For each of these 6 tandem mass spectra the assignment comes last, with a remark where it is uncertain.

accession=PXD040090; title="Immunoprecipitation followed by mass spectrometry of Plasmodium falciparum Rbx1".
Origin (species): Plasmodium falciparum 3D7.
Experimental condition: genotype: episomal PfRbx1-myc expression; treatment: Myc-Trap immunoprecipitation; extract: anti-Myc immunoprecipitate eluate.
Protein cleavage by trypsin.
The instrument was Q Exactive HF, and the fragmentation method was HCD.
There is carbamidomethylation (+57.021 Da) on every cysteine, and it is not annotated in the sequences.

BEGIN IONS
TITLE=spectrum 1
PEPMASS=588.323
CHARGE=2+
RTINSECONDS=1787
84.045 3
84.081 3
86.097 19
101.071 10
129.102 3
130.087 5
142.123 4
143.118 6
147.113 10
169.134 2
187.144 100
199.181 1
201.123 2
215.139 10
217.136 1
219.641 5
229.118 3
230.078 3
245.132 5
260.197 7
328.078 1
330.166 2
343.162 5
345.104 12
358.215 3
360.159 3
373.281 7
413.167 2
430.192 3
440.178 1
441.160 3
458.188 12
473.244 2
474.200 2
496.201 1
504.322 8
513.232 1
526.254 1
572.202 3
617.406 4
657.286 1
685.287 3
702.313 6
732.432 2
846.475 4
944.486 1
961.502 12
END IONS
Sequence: no reliable match

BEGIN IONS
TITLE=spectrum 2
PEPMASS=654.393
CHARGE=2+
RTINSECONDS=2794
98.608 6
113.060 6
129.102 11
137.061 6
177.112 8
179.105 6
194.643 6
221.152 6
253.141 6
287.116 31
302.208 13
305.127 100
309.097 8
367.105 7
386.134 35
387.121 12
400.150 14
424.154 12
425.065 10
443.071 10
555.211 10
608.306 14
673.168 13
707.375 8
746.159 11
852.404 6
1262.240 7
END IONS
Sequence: not identified

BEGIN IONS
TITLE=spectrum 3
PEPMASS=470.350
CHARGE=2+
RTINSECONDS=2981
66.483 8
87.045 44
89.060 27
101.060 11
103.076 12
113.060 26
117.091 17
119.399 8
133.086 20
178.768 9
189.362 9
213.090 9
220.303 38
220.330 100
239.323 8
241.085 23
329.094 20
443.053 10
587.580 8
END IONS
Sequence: no reliable match

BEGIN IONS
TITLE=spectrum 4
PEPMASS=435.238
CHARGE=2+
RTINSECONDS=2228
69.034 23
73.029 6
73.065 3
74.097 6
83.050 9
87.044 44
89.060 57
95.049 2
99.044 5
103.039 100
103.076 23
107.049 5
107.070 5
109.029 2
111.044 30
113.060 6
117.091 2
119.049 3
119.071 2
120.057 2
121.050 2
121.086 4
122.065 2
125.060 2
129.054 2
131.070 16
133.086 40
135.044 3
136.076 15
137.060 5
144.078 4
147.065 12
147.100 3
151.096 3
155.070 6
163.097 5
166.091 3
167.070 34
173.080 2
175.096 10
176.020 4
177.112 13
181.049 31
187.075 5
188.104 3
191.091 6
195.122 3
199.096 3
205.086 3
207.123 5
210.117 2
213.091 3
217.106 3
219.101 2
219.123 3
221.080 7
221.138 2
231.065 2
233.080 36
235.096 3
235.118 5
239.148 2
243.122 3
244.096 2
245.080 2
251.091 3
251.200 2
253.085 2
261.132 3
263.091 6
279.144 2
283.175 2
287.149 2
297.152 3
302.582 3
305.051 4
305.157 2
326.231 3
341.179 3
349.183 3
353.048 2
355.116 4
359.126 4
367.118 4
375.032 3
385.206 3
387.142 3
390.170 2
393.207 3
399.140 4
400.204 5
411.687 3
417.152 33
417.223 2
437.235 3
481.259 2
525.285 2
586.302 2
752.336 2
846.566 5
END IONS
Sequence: no peptide assigned

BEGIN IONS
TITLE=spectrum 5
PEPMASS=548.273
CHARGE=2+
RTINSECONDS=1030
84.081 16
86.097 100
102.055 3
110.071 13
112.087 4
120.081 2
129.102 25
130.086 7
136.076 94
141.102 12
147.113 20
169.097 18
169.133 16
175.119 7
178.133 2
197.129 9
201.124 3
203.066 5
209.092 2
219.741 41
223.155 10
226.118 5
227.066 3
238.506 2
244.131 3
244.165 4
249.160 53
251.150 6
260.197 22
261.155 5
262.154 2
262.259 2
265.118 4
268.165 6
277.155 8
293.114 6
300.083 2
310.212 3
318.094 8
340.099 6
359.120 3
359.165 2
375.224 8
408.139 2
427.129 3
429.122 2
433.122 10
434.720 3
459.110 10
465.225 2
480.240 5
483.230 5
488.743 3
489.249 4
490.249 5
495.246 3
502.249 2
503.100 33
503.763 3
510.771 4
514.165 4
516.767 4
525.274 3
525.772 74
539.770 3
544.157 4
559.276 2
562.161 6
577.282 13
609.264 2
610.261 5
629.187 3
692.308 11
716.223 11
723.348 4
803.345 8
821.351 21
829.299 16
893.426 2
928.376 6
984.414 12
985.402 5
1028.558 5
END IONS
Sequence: no reliable match

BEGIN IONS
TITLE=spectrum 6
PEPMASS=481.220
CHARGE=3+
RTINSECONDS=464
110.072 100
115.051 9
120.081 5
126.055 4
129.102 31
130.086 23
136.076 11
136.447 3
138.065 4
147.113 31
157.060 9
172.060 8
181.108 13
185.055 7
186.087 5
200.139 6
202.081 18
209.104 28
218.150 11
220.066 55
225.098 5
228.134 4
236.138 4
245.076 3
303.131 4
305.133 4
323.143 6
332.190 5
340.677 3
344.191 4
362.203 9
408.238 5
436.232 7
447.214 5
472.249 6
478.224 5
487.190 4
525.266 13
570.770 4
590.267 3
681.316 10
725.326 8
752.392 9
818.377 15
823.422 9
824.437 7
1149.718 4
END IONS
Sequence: SNTPSHHSFDNAK
Estimated probability: 0.99
Alternative assignments: none
Molecular formula: C60H88N20O22
Calculated mass: 1440.6382 Da
Labelled peaks: 147.113 y1, 218.150 y2, 332.190 y3, 447.214 y4, 681.316 y6, 818.377 y7, 478.224 y8++, 202.081 b2, 303.131 b3, 129.102 y1-H2O, 130.086 y1-NH3, 200.139 y2-H2O, 185.055 b2-NH3, 186.087 int(NA), 225.098 int(SH), 487.190 int(HSFD), 110.072 immonium H, 120.081 immonium F